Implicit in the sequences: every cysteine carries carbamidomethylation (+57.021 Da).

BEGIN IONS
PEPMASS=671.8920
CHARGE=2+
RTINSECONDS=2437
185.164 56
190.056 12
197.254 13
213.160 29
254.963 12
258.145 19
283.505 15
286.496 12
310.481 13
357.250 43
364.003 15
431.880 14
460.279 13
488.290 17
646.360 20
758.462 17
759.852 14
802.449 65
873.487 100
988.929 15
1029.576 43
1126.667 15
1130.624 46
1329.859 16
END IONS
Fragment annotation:
- 357.250: y3
- 488.290: y4
- 646.360: y6
- 802.449: y8
- 873.487: y9
- 1029.576: y11
- 1130.624: y12
- 213.160: b2
- 185.164: a2
- 258.145: internal TGV
Likeliest peptide: VLTGVAGVASMPLK [very high]
Calculated monoisotopic mass: 1341.7690 Da | Explained intensity: 69% | Organism: Chaetomium thermophilum

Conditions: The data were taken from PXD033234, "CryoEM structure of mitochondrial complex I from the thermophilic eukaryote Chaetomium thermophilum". The sample was prepared from Thermochaetoides thermophila. Sample conditions: material: purified mitochondrial complex I. The protein sample was treated with trypsin for digestion. Which instrument and fragmentation? Orbitrap Fusion Lumos and HCD.